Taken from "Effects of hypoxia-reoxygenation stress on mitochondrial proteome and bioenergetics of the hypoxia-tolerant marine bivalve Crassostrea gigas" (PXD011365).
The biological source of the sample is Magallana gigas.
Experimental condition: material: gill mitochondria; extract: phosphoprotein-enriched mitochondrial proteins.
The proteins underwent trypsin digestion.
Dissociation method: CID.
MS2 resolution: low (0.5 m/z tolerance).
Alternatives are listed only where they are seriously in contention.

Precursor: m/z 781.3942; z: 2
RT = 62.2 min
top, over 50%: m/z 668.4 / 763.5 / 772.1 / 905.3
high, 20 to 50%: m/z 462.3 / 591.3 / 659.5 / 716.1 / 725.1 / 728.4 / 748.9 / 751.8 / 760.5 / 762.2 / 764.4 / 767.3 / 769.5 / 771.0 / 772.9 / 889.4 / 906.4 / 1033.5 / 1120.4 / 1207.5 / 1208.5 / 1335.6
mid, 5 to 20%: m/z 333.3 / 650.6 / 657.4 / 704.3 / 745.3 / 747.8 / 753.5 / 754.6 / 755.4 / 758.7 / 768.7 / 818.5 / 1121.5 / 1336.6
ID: ILGASSQSNLEETGR (confident)
Mods: none; Error: -0.3 ppm; Bond coverage: 11 of 14; Observed mass: 1560.774 Da
Peaks accounted for: {"p-H2O²⁺": 772.1, "y13²⁺": 668.4, "y8": 905.3, "y11": 1207.5, "y10": 1120.4, "y5": 591.3, "y14²⁺": 725.1, "y9": 1033.5, "y4": 462.3, "y8+i": 906.4, "y13": 1335.6, "y11+i": 1208.5, "y10+i": 1121.5, "y7": 818.5, "y13+i": 1336.6, "y6": 704.3, "b7": 657.4, "y3": 333.3}